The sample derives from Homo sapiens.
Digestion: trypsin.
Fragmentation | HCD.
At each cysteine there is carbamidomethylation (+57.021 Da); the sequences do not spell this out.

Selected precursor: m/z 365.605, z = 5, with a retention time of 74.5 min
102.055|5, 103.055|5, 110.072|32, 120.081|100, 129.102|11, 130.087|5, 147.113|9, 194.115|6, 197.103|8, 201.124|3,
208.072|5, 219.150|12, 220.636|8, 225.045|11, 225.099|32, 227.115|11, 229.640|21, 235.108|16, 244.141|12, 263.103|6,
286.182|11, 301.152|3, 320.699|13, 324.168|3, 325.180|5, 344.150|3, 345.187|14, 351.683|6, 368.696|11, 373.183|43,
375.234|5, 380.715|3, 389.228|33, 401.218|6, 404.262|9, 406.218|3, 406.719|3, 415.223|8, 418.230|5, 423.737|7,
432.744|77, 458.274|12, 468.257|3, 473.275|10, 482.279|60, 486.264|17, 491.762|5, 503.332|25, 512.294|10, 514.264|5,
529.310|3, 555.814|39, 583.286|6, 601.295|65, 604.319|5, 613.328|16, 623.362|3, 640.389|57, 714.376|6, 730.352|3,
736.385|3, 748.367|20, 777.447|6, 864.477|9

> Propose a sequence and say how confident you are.
LSRELDFVSHHVRTK 0.99

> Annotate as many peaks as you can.
102.055 (immonium E), 110.072 (immonium H), 120.081 (immonium F), 129.102 (y1-H2O), 130.087 (y1-NH3), 147.113 (y1), 197.103 (SH-CO internal), 201.124 (b2), 225.099 (SH internal), 235.108 (DF-CO internal), 244.141 (SR internal), 263.103 (DF internal), 320.699 (y5²⁺), 324.168 (VSH internal), 373.183 (SRE internal), 380.715 (y6-NH3²⁺), 389.228 (y6²⁺), 404.262 (y3), 423.737 (y7-H2O²⁺), 432.744 (y7²⁺), 458.274 (a4), 468.257 (b4-H2O), 473.275 (y8-H2O²⁺), 482.279 (y8²⁺), 486.264 (b4), 503.332 (y4), 514.264 (RELD internal), 555.814 (y9²⁺), 604.319 (y10-H2O²⁺), 613.328 (y10²⁺), 623.362 (y5-NH3), 640.389 (y5), 714.376 (b6), 777.447 (y6), 864.477 (y7)

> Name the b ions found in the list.
b2, b4 and b6.

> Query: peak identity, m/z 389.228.
What appears at m/z 389.228 is y6²⁺, namely the last 6 residues (HHVRTK), charge 2+.

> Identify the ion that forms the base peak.
m/z 120.081 = immonium F; the immonium ion of phenylalanine.